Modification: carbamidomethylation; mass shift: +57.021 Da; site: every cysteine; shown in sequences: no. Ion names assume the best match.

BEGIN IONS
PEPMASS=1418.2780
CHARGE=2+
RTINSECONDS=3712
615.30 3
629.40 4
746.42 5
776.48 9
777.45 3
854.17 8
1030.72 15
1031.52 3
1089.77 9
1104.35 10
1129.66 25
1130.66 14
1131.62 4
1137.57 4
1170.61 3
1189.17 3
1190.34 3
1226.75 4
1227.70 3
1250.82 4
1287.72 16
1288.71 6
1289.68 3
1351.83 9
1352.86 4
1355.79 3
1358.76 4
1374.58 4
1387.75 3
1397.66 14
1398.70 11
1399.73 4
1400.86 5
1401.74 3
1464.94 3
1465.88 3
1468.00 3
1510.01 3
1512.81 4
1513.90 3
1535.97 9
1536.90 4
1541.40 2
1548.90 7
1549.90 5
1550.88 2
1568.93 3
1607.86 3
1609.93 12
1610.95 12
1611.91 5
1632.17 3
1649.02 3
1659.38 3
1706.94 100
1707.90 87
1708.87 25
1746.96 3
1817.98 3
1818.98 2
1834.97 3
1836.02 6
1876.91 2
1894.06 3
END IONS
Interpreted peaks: 1089.77 -> y10, 1287.72 -> y12 +PT, 1358.76 -> y13 +A, 1512.81 -> y15 +PG, 1609.93 -> y16 +P, 1706.94 -> y17 +P, 854.17 -> y17(2+), 1834.97 -> y18 +Q, 1030.72 -> y20(2+) +PQ, 1104.35 -> y21(2+) +F, 629.40 -> b6, 776.48 -> b7 +F, 1129.66 -> b10 +PQQ, 1226.75 -> b11 +P, 1548.90 -> b15, 1746.96 -> b17 +PT, 1817.98 -> y18-NH3, 777.45 -> b7 isotope, 1130.66 -> b10 isotope, 1227.70 -> b11 isotope, 1288.71 -> y12 isotope, 1513.90 -> y15 isotope, 1549.90 -> b15 isotope, 1610.95 -> y16 isotope, 1707.90 -> y17 isotope, 1818.98 -> y18-NH3 isotope
Possible sequences:
- GVIFIVFPQQPPPGAPTPFQVAMAIGR (90%)
Modifications: none
Molecular formula: C135H207N33O32S
Intensity explained: 67%
Cleavages seen: 9 of 26
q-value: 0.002
Protein's organism: Chlamydomonas reinhardtii
Measured neutral mass: 2834.541 Da
Stretches of unproven order: G1-V6, P8-Q9, P13-G14, P16-T17, P18-R27

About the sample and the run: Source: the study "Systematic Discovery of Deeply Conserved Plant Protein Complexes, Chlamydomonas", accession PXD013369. Sample organism: Chlamydomonas reinhardtii. The sample: run type: fraction series; material: whole cells; fraction: 50. Protease used: trypsin. MS2 fragmentation method: CID. Low-resolution MS/MS; allow 0.5 m/z on fragment masses.